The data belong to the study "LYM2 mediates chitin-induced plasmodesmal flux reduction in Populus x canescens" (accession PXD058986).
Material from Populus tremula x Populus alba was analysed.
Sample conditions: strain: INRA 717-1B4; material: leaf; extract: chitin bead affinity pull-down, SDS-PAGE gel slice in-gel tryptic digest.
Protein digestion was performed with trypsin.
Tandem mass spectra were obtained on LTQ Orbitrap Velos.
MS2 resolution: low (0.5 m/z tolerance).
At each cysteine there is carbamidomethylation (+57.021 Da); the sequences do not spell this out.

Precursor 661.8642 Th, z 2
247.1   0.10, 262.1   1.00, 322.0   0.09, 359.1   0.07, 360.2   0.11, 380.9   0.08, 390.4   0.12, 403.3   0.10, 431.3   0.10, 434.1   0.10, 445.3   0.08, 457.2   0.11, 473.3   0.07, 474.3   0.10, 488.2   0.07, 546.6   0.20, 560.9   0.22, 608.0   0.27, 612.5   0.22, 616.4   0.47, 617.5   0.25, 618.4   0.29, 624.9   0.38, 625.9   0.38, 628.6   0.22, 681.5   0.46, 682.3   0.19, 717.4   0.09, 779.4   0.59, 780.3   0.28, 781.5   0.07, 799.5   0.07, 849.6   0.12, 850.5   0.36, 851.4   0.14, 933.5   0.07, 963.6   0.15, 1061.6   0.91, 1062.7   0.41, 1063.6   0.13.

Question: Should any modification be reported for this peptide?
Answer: Negative.

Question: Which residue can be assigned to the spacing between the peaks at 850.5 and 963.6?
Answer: The gap equals 113.1 and corresponds to leucine or isoleucine (L/I), which has a residue mass of 113.1.

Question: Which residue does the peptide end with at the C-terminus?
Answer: R, that is, arginine.

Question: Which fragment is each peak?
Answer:
262.1 y2 +SR
474.3 y4 +PD
322.0 y6++ +PA
779.4 y7 +H
390.4 y7++
850.5 y8 +A
963.6 y9 +L
612.5 y11++ +FI
247.1 b2 +VF
360.2 b3 +I
473.3 b4 +L
681.5 b6 +AH
849.6 b8 +PA
1061.6 b10 +PD
359.1 y3-H2O
457.2 y4-NH3
380.9 b7-H2O++
445.3 a4
682.3 b6 isotope
780.3 y7 isotope
851.4 y8 isotope
1062.7 b10 isotope

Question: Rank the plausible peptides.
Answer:
1. VFILAHPAPDSR | very strong, 99%